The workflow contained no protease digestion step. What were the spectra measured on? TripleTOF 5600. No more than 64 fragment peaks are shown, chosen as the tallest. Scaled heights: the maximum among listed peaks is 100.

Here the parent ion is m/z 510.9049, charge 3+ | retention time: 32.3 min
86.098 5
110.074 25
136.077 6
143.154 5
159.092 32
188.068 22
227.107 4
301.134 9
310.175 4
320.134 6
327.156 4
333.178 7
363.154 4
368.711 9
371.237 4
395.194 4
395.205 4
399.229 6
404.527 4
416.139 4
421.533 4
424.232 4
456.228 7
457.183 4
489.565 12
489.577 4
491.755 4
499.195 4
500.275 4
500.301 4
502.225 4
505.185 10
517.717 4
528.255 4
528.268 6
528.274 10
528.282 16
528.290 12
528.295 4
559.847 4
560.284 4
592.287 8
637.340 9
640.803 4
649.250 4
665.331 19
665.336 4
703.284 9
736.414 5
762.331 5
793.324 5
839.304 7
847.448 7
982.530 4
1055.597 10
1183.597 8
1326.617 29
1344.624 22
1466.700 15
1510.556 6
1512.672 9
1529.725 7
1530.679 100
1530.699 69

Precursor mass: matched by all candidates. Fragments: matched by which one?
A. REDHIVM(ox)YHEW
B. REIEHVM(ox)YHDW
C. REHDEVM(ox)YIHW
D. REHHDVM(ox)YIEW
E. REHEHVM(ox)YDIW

Answer B: REIEHVM(ox)YHDW. How many b and y ions match? 0 for A, 6 for B, 0 for C, 0 for D and 0 for E.

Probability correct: 98%
Fragment assignments:
86.098,imm. L/I
110.074,imm. H
136.077,imm. Y
159.092,imm. W
333.178,b5++
371.237,a3
399.229,b3
456.228,b7++
457.183,y3
489.565,prec-CH4SO+++
528.274,b4
637.340,a5
665.336,b5
703.284,y5-CH4SO
1530.679,prec